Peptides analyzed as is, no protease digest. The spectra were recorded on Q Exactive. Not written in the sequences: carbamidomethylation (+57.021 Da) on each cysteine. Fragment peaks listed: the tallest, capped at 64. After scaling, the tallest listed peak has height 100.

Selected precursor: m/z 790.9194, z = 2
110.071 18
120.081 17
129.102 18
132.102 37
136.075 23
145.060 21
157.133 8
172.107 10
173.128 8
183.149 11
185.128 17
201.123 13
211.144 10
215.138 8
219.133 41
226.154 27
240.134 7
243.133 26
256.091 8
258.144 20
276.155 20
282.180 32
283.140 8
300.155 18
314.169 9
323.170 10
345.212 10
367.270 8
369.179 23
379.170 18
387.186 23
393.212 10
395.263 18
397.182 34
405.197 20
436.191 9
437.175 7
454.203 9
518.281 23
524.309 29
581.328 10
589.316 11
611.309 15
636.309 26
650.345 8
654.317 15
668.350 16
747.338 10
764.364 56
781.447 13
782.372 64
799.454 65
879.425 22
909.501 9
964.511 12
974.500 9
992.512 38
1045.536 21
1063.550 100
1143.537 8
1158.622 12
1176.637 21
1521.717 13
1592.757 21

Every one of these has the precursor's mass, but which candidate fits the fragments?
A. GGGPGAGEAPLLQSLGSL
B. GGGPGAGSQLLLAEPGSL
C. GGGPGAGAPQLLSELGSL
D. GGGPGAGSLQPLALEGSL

Which one? D, GGGPGAGSLQPLALEGSL. Looking at matched b and y ions, we get 5 for A, 7 for B, 7 for C and 15 for D.

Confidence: 99%
Matched peaks: 132.102 (y1), 219.133 (y2), 276.155 (y3), 405.197 (y4), 518.281 (y5), 589.316 (y6), 799.454 (y8), 397.182 (b6), 454.203 (b7), 654.317 (b9), 782.372 (b10), 879.425 (b11), 992.512 (b12), 1063.550 (b13), 1176.637 (b14), 201.123 (y2-H2O), 258.144 (y3-H2O), 387.186 (y4-H2O), 781.447 (y8-H2O), 909.501 (y9-H2O), 379.170 (b6-H2O), 436.191 (b7-H2O), 636.309 (b9-H2O), 764.364 (b10-H2O), 974.500 (b12-H2O), 1045.536 (b13-H2O), 1158.622 (b14-H2O), 964.511 (a12), 145.060 (internal GS), 157.133 (internal LA-CO), 183.149 (internal PL-CO), 185.128 (internal LA), 211.144 (internal PL), 215.138 (internal LE-CO), 243.133 (internal LE), 282.180 (internal PLA), 283.140 (internal GPGA), 300.155 (internal LEG), 314.169 (internal ALE), 395.263 (internal PLAL), 524.309 (internal PLALE), 581.328 (internal PLALEG)